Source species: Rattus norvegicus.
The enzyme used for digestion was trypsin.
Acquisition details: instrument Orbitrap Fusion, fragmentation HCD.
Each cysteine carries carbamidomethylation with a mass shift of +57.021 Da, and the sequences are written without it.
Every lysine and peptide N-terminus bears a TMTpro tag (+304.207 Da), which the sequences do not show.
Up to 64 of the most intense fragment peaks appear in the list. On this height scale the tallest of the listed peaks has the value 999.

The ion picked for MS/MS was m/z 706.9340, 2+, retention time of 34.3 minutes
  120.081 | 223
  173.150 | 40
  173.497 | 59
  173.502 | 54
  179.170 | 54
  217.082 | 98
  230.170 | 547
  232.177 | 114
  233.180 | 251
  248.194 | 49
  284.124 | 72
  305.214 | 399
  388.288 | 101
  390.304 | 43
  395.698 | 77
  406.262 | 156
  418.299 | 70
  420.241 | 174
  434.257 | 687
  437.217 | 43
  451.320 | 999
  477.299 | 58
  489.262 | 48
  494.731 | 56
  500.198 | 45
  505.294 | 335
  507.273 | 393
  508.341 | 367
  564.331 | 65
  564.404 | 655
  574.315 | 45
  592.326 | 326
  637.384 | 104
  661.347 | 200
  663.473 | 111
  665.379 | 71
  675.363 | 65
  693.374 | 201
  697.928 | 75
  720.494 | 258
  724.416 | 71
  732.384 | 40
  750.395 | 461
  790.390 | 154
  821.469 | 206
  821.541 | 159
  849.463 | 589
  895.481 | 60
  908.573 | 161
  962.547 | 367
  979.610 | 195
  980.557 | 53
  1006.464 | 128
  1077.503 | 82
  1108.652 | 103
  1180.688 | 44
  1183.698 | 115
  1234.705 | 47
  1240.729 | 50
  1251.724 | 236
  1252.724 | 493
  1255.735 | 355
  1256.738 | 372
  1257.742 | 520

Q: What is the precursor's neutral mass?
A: A neutral mass of 1411.853 Da follows from (m/z − 1.00728) × 2.

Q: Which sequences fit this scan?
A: EASTGVLK (99%)

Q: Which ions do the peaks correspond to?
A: 305.214 = tag ion | 406.262 = a1 | 434.257 = b1 | 451.320 = y1 | 477.299 = a2 | 505.294 = b2 | 564.331 = a3 | 564.404 = y2 | 574.315 = b3-H2O | 592.326 = b3 | 663.473 = y3 | 665.379 = a4 | 675.363 = b4-H2O | 693.374 = b4 | 697.928 = precursor-H2O^2+ | 720.494 = y4 | 732.384 = b5-H2O | 750.395 = b5 | 821.469 = a6 | 821.541 = y5 | 849.463 = b6 | 908.573 = y6 | 962.547 = b7 | 979.610 = y7

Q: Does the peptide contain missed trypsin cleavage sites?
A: No missed sites.